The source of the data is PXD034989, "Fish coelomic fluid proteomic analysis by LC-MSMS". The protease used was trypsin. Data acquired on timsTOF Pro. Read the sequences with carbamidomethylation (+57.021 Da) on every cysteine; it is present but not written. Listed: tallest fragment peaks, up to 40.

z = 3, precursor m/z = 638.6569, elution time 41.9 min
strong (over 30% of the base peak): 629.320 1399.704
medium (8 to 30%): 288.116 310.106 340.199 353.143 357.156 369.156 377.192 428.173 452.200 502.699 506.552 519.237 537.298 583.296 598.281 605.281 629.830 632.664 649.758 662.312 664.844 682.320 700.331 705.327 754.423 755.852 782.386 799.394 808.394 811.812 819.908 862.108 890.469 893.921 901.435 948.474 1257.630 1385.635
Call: LGQSEAAPLQHNMNIYK
Confidence: 90%
Alternative assignments: none
Modifications: none
Mass error: +1.2 ppm
Share of listed intensity explained: 36%
Backbone bonds with an ion: 6 of 16
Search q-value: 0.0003
Order taken from the database: L1-Q3, S4-E5, P8-H11, N12-M13, N14-K17
Annotation: 288.116 (int(SEA)), 537.298 (y4), 629.320 (y10^2+), 664.844 (y11^2+), 782.386 (y6), 799.394 (y14-H2O^2+), 808.394 (y14^2+), 1257.630 (y10), 1399.704 (y12)